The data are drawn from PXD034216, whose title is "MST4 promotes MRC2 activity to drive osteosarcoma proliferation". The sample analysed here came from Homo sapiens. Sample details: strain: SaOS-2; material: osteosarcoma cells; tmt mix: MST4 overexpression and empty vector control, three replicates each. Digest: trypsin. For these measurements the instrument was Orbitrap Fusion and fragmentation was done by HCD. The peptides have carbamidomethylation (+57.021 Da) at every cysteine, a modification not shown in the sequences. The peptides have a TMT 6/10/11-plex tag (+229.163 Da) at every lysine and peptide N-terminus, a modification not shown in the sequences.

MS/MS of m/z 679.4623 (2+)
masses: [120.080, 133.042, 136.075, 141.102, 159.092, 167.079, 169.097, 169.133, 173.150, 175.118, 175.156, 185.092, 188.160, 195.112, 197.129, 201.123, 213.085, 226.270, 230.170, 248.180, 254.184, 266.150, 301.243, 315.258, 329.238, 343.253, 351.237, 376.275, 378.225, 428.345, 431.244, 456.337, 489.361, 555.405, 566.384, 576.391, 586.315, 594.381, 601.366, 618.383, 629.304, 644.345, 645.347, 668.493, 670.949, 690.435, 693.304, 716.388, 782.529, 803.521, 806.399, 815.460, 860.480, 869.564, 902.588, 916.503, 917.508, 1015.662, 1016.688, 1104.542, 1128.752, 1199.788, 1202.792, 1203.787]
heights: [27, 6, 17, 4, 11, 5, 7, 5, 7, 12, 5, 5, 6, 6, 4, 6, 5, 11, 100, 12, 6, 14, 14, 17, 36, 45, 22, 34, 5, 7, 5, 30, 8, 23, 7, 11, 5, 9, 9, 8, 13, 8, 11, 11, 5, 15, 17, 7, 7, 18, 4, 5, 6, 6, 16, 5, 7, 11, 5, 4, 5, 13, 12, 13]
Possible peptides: {"LIVLNSLK": "80%", "LLVLNSLK": "15%"}
Precursor neutral mass: 1356.910 Da
Matched peaks, assuming the first: y1 376.28, y2 489.36, y3 576.39, y4 690.44, y5 803.52, y6 902.59, y7 1015.66, b1 343.25, b2 456.34, b3 555.41, b4 668.49, b5 782.53, b6 869.56, a1 315.26, a2 428.35, parent-NH3^2+ 670.95, cleaved tag 230.17